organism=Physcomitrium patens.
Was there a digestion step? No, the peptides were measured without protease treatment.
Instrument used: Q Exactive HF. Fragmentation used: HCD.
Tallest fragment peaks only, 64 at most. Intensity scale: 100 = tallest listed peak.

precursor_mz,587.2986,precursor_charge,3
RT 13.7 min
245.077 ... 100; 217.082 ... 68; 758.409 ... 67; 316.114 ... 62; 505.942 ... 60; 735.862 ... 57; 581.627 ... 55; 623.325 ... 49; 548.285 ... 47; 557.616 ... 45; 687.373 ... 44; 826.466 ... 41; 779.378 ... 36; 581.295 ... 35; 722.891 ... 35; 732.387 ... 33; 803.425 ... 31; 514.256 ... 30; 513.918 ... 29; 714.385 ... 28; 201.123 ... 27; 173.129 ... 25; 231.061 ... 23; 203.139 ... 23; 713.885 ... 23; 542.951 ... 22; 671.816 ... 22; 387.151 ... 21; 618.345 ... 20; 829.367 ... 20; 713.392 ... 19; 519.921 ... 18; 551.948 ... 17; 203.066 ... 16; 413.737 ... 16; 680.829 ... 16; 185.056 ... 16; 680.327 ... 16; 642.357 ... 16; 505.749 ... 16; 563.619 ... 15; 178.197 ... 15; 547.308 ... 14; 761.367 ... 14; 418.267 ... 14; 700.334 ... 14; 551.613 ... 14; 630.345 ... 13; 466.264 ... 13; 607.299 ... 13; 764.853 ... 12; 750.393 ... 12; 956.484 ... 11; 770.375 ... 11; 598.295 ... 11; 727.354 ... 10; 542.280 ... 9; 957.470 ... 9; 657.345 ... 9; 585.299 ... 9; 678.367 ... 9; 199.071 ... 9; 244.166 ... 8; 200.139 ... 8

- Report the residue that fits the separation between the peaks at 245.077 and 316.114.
  Taking the difference yields 71.037, in agreement with alanine (A), residue mass 71.037.

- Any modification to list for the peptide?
  Modifications to report: none.

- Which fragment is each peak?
  200.139 → internal AK
201.123 → y4-NH3++
203.139 → y2
217.082 → a2
245.077 → b2
316.114 → b3
387.151 → b4
418.267 → y4
466.264 → y9++
505.749 → b10-H2O++
505.942 → y15+++
547.308 → y5
581.295 → p-H2O+++
581.627 → p-NH3+++
607.299 → b12++
618.345 → y6
623.325 → y12++
671.816 → b13++
678.367 → y13-H2O++
687.373 → y13++
713.885 → y14-H2O++
714.385 → y14-H2O++ M+1
722.891 → y14++
727.354 → b14-NH3++
732.387 → y7
735.862 → b14++
758.409 → y15++
770.375 → b15-H2O++
779.378 → b15++
803.425 → y8
829.367 → b8
957.470 → b9

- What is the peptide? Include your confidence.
  1. DEAAKAQDKANAEKSLA [confident]